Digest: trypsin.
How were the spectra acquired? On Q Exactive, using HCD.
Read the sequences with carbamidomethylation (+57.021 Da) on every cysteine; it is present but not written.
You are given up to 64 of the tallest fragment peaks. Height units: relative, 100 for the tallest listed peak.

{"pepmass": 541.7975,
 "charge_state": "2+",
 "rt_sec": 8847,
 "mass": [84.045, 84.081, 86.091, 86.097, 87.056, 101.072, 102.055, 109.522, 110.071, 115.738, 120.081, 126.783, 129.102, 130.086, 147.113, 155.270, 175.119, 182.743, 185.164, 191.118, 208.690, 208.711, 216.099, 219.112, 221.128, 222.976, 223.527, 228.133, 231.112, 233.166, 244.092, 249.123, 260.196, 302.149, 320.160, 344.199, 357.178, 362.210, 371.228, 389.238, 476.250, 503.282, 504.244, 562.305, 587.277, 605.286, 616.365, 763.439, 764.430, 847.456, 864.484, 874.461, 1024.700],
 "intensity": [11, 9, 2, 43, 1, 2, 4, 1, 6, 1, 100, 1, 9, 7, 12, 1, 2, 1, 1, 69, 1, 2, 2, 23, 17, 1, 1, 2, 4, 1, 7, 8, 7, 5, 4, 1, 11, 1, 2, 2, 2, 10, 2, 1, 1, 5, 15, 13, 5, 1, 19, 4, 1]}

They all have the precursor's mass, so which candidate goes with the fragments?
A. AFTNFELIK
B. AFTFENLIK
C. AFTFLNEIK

(C)
b and y ions matched: 6 for A, 7 for B and 9 for C.

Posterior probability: 0.99
Identified fragments:
| m/z | ion |
|---|---|
| 84.05 | immonium E-H2O |
| 84.08 | immonium K-NH3 |
| 86.10 | immonium L/I |
| 87.06 | immonium N |
| 102.06 | immonium E |
| 120.08 | immonium F |
| 129.10 | y1-H2O+ |
| 130.09 | y1-NH3+ |
| 147.11 | y1+ |
| 191.12 | a2+ |
| 216.10 | int. NE-CO |
| 219.11 | b2+ |
| 221.13 | int. FT-CO |
| 228.13 | int. LN |
| 231.11 | int. FT-H2O |
| 244.09 | int. NE |
| 249.12 | int. FT |
| 260.20 | y2+ |
| 302.15 | b3-H2O+ |
| 320.16 | b3+ |
| 357.18 | int. LNE |
| 362.21 | int. TFL |
| 371.23 | y3-H2O+ |
| 389.24 | y3+ |
| 476.25 | int. TFLN |
| 503.28 | y4+ |
| 504.24 | int. FLNE |
| 562.31 | b5-H2O+ |
| 616.37 | y5+ |
| 763.44 | y6+ |
| 847.46 | y7-NH3+ |
| 864.48 | y7+ |